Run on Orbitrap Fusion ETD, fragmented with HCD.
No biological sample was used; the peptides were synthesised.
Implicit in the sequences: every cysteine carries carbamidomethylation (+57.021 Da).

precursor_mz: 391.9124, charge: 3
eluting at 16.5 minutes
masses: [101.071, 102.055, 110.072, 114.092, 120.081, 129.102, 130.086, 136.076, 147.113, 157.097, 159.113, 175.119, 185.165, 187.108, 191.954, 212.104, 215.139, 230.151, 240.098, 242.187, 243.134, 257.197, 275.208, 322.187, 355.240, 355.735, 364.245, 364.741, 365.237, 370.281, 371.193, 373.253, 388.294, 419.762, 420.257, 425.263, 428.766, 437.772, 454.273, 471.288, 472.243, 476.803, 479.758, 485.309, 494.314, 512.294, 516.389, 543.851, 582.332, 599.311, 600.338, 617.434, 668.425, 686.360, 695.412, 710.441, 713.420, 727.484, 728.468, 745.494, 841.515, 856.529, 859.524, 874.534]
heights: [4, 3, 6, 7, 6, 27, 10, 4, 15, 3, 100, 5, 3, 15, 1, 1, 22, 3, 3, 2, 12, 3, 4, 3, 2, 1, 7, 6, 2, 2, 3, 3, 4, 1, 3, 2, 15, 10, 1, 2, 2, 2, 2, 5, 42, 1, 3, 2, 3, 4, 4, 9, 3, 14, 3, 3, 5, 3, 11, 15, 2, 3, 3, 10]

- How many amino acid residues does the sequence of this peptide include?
  10 residues long.

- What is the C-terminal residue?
  Lysine, i.e. K.

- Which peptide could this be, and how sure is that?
  SVLEQTKLKK (high, 99%)

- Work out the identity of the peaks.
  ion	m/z
y1 +K	147.113
y2 +K	275.208
y3 +L	388.294
y4 +K	516.389
y5 +T	617.434
y6 +Q	745.494
y6++	373.253
y7 +E	874.534
y7++	437.772
y8++ +L	494.314
y9++ +V	543.851
b2 +SV	187.108
y1-H2O	129.102
y1-NH3	130.086
y2-H2O	257.197
y3-H2O	370.281
y6-H2O	727.484
y6-NH3	728.468
y6-H2O++	364.245
y6-NH3++	364.741
y7-H2O	856.529
y7-H2O++	428.766
y8-H2O++	485.309
a2	159.113
int(LE-CO)	215.139
int(TK)	230.151
int(KL)	242.187
int(LE)	243.134
int(LEQ)	371.193
int(QTKL)	471.288
int(LEQT)	472.243
Q immonium	101.071
E immonium	102.055
y6-NH3++ 13C	365.237

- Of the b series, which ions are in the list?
  b2.